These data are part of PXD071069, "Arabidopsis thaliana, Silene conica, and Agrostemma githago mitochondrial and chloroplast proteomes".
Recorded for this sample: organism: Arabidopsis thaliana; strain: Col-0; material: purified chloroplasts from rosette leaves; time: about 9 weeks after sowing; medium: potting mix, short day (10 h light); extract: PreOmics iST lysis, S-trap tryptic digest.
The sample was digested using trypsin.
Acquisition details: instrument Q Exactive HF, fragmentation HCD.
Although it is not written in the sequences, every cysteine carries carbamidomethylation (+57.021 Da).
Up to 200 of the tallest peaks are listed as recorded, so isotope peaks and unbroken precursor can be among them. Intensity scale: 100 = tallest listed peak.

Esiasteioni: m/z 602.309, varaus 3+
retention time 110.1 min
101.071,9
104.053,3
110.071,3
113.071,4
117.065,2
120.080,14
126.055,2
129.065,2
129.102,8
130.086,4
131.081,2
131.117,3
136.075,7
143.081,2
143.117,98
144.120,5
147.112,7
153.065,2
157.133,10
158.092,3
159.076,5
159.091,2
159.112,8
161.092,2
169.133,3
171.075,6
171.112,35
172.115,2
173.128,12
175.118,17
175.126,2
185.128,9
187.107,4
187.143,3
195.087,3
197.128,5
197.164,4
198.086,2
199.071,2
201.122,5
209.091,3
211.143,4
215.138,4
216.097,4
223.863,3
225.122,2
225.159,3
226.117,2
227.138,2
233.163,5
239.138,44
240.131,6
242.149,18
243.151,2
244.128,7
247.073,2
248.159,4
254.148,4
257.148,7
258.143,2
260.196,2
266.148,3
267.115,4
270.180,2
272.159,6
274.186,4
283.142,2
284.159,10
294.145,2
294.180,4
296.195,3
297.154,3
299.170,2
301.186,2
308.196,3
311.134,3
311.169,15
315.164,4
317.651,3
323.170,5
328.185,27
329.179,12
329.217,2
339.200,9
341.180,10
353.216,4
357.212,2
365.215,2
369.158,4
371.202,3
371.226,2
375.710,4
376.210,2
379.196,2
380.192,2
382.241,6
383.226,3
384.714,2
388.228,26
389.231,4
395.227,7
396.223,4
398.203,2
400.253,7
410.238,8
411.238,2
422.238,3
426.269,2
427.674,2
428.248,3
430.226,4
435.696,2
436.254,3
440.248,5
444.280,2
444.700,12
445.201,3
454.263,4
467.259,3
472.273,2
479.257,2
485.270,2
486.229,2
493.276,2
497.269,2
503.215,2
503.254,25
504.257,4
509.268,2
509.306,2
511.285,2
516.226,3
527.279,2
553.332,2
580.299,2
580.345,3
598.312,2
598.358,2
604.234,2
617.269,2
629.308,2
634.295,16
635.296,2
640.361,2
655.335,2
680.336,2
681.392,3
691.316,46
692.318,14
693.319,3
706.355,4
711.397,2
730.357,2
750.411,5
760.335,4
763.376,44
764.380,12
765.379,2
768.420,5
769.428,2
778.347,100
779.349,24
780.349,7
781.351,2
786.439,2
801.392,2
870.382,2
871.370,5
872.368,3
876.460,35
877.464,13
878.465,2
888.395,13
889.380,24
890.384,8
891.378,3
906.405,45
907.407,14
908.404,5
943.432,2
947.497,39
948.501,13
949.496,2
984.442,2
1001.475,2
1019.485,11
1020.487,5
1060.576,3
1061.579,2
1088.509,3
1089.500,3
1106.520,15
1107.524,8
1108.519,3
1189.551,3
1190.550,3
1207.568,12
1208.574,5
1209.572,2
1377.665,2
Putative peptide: GLASVGLTSLQSGMDNVR
Estimated probability: 0.90
Formula: C74H129N23O27S
Monoisotopic mass: 1803.9149 Da
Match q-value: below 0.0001
Neutral mass: 1803.905 Da
Residues whose order the peaks leave open: G1-L2
Peak labels: imm. Q = 101.071, imm. M = 104.053, int AS-CO = 131.081, a2 = 143.117, a2 isotope = 144.120, int LA-CO = 157.133, y1-NH3 = 158.092, int AS = 159.076, int SV-CO = 159.112, b2 = 171.112, b2 isotope = 172.115, int SL-CO = 173.128, y1 = 175.118, int LA = 185.128, int SV = 187.107, int LT-CO = 187.143, int LT-H2O = 197.128, int QS-H2O = 198.086, int SL = 201.122, int LT = 215.138, int QS = 216.097, int SVG-H2O = 226.117, int ASV-H2O = 240.131, b3 = 242.149, b3 isotope = 243.151, int SVG = 244.128, int MD = 247.073, int LAS-H2O = 254.148, int ASV = 258.143, int VGL = 270.180, int LAS = 272.159, y2 = 274.186, a4 = 301.186, b4-H2O = 311.169, int ASVG = 315.164, y5^2+ = 317.651, b4 = 329.179, int SVGL = 357.212, y3-NH3 = 371.202, int LASV = 371.226, y3 = 388.228, y3 isotope = 389.231, a5 = 400.253, b5-H2O = 410.238, b5-H2O isotope = 411.238, b5 = 428.248, int TSLQ = 430.226, y8-H2O^2+ = 444.700, y8-H2O^2+ isotope = 445.201, b6-H2O = 467.259, b6 = 485.270, y4-NH3 = 486.229, y4 = 503.254, y4 isotope = 504.257, b7-H2O = 580.345, b7 = 598.358, y5-NH3 = 617.269, y5 = 634.295, y5 isotope = 635.296, y13-H2O^2+ = 680.336, b8-H2O = 681.392, y6 = 691.316, y6 isotope = 692.318, y6 2nd isotope = 693.319, y14-NH3^2+ = 730.357, y7-H2O = 760.335, b9-H2O = 768.420, b9-H2O isotope = 769.428, y7 = 778.347, y7 isotope = 779.349, y7 2nd isotope = 780.349, y7 3rd isotope = 781.351, b9 = 786.439, y8-H2O = 888.395, y8-NH3 = 889.380, y8-NH3 isotope = 890.384, y8 = 906.405, y8 isotope = 907.407, y8 2nd isotope = 908.404, y9-H2O = 1001.475, y9 = 1019.485, y9 isotope = 1020.487, y10-H2O = 1088.509, y10-NH3 = 1089.500, y10 = 1106.520, y10 isotope = 1107.524, y10 2nd isotope = 1108.519, y11-H2O = 1189.551, y11-NH3 = 1190.550, y11 = 1207.568, y11 isotope = 1208.574, y11 2nd isotope = 1209.572, y13 = 1377.665